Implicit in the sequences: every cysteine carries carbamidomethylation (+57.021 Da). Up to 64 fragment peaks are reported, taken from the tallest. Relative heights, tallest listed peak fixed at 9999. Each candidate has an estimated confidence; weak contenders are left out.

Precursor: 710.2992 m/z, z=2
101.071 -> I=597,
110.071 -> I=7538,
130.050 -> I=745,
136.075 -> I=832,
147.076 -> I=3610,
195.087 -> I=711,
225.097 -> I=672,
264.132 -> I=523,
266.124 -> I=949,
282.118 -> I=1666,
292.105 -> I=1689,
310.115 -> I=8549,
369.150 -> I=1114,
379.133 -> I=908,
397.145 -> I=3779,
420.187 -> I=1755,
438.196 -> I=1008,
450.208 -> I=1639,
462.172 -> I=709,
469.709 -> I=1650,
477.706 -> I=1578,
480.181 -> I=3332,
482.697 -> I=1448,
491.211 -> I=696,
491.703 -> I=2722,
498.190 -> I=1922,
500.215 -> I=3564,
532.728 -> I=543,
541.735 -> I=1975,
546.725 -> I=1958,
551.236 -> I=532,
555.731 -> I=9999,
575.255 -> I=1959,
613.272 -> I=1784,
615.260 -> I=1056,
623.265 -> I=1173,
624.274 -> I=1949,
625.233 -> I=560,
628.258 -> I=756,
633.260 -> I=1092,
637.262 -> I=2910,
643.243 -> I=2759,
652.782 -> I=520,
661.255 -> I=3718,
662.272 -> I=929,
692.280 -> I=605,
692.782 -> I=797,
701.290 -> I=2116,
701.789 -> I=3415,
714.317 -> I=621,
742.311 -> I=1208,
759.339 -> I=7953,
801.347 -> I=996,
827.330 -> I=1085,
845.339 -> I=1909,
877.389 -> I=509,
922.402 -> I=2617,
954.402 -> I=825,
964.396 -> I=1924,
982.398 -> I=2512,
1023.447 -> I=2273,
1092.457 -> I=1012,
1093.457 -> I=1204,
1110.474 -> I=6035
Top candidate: DGHSTYPSHQYQ
Confidence: 99%
Not ruled out: none in contention
Modifications: none; Molecular formula: C61H82N18O22; Monoisotopic mass: 1418.5851 Da; Precursor mass error: -0.9 ppm; Explained intensity: 79%; From protein: Flavin reductase (NADPH) (BLVRB, P30043); Location: 195-206; Organism: Homo sapiens; Observed mass: 1418.584 Da
Fragment matches: 101.07 is immonium Q | 110.07 is immonium H | 130.05 is y_1-NH3 | 136.08 is immonium Y | 147.08 is y_1 | 195.09 is int GH | 225.10 is int HS | 266.12 is int HQ | 282.12 is a_3 | 292.11 is b_3-H2O | 310.12 is b_3 | 369.15 is a_4 | 379.13 is b_4-H2O | 397.15 is b_4 | 420.19 is y_3-H2O | 438.20 is y_3 | 450.21 is int PSHQ | 480.18 is b_5-H2O | 482.70 is b_9-H2O^2 | 491.70 is b_9^2 | 498.19 is b_5 | 546.73 is b_10-H2O^2 | 555.73 is b_10^2 | 575.26 is y_4 | 613.27 is int PSHQY | 624.27 is y_10^2 | 628.26 is b_11-H2O^2 | 633.26 is a_6 | 637.26 is b_11^2 | 643.24 is b_6-H2O | 652.78 is y_11^2 | 661.26 is b_6 | 701.29 is p-H2O^2 | 701.79 is p-NH3^2 | 742.31 is y_6-NH3 | 759.34 is y_6 | 827.33 is b_8-H2O | 845.34 is b_8 | 922.40 is y_7 | 954.40 is a_9 | 982.40 is b_9 | 1023.45 is y_8 | 1093.46 is y_9-NH3

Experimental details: Source species: Homo sapiens. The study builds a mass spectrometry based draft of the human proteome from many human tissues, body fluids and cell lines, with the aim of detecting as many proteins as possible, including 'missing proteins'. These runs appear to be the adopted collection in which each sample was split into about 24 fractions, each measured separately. Which fragmentation method? HCD.